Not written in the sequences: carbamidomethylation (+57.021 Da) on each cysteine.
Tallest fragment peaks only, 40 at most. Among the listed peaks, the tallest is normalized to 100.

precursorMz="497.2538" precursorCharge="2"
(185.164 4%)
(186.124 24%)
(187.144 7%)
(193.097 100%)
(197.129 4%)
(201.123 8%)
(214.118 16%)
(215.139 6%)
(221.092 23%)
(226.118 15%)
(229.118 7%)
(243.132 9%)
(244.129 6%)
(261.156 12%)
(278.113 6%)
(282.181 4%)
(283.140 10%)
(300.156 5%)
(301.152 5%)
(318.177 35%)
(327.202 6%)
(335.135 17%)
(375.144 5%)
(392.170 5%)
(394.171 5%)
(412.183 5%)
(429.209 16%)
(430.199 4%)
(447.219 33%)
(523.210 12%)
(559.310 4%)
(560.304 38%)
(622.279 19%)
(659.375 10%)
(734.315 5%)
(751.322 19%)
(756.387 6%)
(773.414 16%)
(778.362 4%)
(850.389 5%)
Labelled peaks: 186.12 -> int. NV-CO; 193.10 -> a2; 214.12 -> int. NV; 215.14 -> int. IE-CO; 221.09 -> b2; 243.13 -> int. IE; 244.13 -> y2-NH3; 261.16 -> y2; 278.11 -> int. YN; 300.16 -> int. IEG; 301.15 -> y3-NH3; 318.18 -> y3; 327.20 -> int. NVI; 335.14 -> b3; 429.21 -> y4-H2O; 447.22 -> y4; 560.30 -> y5; 659.38 -> y6; 756.39 -> y7-NH3; 773.41 -> y7
Plausible peptides: {"GYNVIEGNK": "very strong"}
Share of listed intensity explained: 72% | Bond coverage: 6 of 8 | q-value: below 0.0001 | Protein match: Dynein regulatory complex subunit 2 (LMXM_28_0050, E9AZG6) | Protein positions: 492-500 | Precursor neutral mass: 992.493 Da
Probably mixed in: AAVEVMCGR (2+, m/z 496.74): 392.17 -> y3; 523.21 -> y4; 622.28 -> y5; 751.32 -> y6; 850.39 -> y7

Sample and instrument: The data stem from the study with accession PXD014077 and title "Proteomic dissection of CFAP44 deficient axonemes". In terms of species, the sample is from Leishmania mexicana MHOM/GT/2001/U1103. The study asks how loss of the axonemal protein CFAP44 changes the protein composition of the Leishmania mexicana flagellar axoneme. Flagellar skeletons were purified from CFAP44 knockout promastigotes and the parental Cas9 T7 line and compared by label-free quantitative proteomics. Recorded for this sample: strain: MHOM/GT/2001/U1103 Cas9 T7; material: flagellar skeletons (axonemes) of promastigotes; genotype: parental (Cas9 T7); extract: detergent- and salt-insoluble flagellar skeleton fraction. Protease: trypsin. The instrument in this experiment was Q Exactive; ions were fragmented by HCD.